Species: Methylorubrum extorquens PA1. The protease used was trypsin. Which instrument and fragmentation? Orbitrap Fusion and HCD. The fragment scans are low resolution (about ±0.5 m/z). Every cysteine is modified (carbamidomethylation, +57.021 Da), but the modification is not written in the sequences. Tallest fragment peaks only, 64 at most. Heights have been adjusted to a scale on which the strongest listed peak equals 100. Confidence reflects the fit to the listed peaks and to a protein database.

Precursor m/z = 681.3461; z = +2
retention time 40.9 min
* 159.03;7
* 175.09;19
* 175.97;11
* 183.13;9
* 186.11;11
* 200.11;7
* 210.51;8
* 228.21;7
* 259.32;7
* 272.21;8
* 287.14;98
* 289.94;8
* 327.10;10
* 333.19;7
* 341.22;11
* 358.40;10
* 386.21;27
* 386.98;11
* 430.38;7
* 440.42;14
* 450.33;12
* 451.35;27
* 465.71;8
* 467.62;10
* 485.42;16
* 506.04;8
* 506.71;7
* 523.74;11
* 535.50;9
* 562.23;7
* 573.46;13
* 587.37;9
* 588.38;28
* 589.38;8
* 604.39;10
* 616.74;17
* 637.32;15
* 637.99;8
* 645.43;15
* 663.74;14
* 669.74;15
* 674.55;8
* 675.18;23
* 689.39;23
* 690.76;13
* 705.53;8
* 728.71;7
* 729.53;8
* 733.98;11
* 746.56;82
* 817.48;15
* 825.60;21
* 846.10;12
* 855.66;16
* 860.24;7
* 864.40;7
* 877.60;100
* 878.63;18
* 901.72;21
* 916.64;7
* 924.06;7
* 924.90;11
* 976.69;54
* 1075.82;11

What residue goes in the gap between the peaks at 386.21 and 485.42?
Spacing 99.21 -> valine (V), residue mass 99.07.

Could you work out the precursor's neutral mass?
By the relation M = (m/z − 1.00728) × 2, M is 1360.678 Da.

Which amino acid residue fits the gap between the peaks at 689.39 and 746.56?
With a residue mass of 57.02, glycine (G) matches the gap of 57.17.

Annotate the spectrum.
175.09: y1 +R, 588.38: y5, 689.39: y6 +T, 746.56: y7 +G, 877.60: y8 +M, 976.69: y9 +V, 1075.82: y10 +V, 159.03: b2 +TG, 287.14: b3 +Q, 386.21: b4 +V, 485.42: b5 +V, 272.21: y2-H2O, 729.53: y7-NH3, 430.38: y8-H2O^2, 259.32: a3, 358.40: a4, 589.38: y5 iso1, 878.63: y8 iso1

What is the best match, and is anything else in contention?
{"TGQVVMGTAINDR": "almost certain, 99%"}

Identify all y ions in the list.
y1, y5, y6, y7, y8, y9 and y10.

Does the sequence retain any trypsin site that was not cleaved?
None were missed.

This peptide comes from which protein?
Uncharacterized protein (BK022_16915, A0A1S1P246), residues 74 to 86.